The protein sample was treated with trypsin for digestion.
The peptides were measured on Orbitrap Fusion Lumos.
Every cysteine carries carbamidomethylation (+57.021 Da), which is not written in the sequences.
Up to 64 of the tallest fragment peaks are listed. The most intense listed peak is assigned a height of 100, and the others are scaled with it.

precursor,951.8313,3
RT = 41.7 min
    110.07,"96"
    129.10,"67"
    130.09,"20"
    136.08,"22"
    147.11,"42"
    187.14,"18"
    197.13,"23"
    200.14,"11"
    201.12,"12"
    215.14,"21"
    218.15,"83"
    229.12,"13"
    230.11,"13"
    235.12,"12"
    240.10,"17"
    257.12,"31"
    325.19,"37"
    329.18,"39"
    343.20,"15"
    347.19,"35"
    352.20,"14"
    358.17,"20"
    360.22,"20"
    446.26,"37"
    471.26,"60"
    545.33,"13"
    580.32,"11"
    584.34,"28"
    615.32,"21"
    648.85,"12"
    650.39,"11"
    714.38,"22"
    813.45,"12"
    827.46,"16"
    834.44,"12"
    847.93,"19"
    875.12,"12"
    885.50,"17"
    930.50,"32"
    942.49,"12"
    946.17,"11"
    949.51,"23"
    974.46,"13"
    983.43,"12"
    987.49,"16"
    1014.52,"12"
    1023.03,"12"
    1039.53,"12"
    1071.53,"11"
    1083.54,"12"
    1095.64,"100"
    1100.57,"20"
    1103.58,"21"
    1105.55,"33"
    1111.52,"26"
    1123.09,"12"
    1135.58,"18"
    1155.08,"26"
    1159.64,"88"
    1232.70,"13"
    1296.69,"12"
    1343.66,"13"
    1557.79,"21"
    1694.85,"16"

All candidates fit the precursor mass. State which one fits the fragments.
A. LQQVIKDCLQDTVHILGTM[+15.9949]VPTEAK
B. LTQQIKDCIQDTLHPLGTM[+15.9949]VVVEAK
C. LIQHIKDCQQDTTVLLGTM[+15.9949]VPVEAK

It is B, LTQQIKDCIQDTLHPLGTM[+15.9949]VVVEAK. Matched b and y ions stand at 5 for A, 25 for B and 4 for C.

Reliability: confident
What each peak is: [(110.07, "immonium H"), (129.10, "y1-H2O"), (130.09, "y1-NH3"), (147.11, "y1"), (187.14, "a2"), (197.13, "b2-H2O"), (200.14, "y2-H2O"), (201.12, "y2-NH3"), (215.14, "b2"), (218.15, "y2"), (229.12, "internal VE"), (230.11, "internal TQ"), (235.12, "internal HP"), (257.12, "internal QQ"), (325.19, "b3-H2O"), (329.18, "y3-H2O"), (343.20, "b3"), (347.19, "y3"), (352.20, "internal TLH"), (358.17, "internal TQQ"), (446.26, "y4"), (471.26, "b4"), (545.33, "y5"), (580.32, "y11^2+"), (584.34, "b5"), (615.32, "internal PLGTM[+15.9949]V"), (648.85, "y12^2+"), (827.46, "b7"), (847.93, "b14^2+"), (885.50, "y9-CH4SO"), (930.50, "precursor-CH4SO^3+"), (949.51, "y9"), (987.49, "b8"), (1023.03, "b18-H2O^2+"), (1039.53, "y19-CH4SO^2+"), (1071.53, "y19^2+"), (1095.64, "y11-CH4SO"), (1100.57, "b9"), (1103.58, "y20-CH4SO^2+"), (1105.55, "b19^2+"), (1135.58, "y20^2+"), (1155.08, "b20^2+"), (1159.64, "y11"), (1232.70, "y12-CH4SO"), (1296.69, "y12"), (1343.66, "b11"), (1557.79, "b13"), (1694.85, "b14")]